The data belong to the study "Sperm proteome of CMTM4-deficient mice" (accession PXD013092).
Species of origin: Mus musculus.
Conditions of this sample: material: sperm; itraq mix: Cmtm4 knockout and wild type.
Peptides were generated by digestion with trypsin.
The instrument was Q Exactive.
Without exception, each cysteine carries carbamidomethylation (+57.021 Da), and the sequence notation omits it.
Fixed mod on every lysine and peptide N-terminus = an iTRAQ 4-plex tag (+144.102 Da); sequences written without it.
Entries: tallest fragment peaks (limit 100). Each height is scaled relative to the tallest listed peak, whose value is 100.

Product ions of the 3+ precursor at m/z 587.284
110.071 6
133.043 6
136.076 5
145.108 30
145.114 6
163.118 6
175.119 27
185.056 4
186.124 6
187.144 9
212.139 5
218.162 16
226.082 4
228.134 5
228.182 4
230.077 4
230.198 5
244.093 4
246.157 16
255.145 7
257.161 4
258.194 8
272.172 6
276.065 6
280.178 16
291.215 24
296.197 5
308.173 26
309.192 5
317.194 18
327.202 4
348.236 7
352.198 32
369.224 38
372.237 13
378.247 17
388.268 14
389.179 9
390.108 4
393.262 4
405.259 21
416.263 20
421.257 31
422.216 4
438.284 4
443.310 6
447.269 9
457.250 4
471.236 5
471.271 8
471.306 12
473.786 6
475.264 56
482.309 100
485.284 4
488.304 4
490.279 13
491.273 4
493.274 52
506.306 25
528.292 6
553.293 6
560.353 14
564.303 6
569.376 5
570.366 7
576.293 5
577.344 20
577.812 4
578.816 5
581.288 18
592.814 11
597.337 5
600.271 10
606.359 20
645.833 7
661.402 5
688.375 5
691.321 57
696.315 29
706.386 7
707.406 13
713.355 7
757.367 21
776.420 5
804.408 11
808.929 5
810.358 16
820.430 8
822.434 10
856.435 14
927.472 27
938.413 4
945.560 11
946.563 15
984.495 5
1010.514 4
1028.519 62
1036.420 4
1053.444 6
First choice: YICDNQDTIS[+27.9949]SK
Probability correct: 90%
Other contenders: nothing close
Mods: formylation on S10
Chemical formula: C68[13C]6H118N18[15N]2O27S
Share of listed intensity explained: 30%
Cleavages seen: 11 of 11
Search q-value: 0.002
From protein: Albumin (ALB, P02769)
Location: 286-297
Protein's organism: Bos taurus
Precursor neutral mass: 1758.830 Da
Stretches of unproven order: none
Peak annotations:
291.215 → y1+
378.247 → y2+
493.274 → y3+
606.359 → y4+
707.406 → y5+
822.434 → y6+
308.173 → b1+
421.257 → b2+
581.288 → b3+
696.315 → b4+
810.358 → b5+
938.413 → b6+
1053.444 → b7+
475.264 → y3-H2O+
1036.420 → b7-NH3+
280.178 → a1+
393.262 → a2+
553.293 → a3+
390.108 → internal-CDN
133.043 → imm. C(cam)
136.076 → imm. Y
145.108 → whole tag